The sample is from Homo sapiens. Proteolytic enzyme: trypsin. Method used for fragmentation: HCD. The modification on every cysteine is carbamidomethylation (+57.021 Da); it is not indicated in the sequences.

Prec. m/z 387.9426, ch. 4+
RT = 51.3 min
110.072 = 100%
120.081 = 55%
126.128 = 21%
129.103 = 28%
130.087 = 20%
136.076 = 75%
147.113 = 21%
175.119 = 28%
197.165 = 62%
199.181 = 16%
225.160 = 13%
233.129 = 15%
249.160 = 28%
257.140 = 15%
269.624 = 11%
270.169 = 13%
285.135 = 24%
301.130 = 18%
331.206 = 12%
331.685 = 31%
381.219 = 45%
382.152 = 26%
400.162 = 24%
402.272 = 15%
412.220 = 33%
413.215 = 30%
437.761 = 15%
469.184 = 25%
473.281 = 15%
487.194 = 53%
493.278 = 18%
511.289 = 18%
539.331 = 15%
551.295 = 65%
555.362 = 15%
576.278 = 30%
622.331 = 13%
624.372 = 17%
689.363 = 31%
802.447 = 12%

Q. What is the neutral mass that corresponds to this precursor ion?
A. The m/z less the proton mass (1.00728), all multiplied by 4, is 1547.741 Da.

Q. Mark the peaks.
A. 147.113 y1, 413.215 y3, 576.278 y4, 689.363 y5, 802.447 y6, 285.135 b2, 400.162 b3, 487.194 b4, 129.103 y1-H2O, 130.087 y1-NH3, 382.152 b3-H2O, 469.184 b4-H2O, 257.140 a2, 301.130 int YH, 110.072 imm. H, 120.081 imm. F, 136.076 imm. Y

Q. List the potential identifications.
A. HFDSPYLLYHEK, near certain

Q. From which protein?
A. Putative ATP-dependent RNA helicase DHX57 (DHX57, Q6P158), residues 1275 to 1286.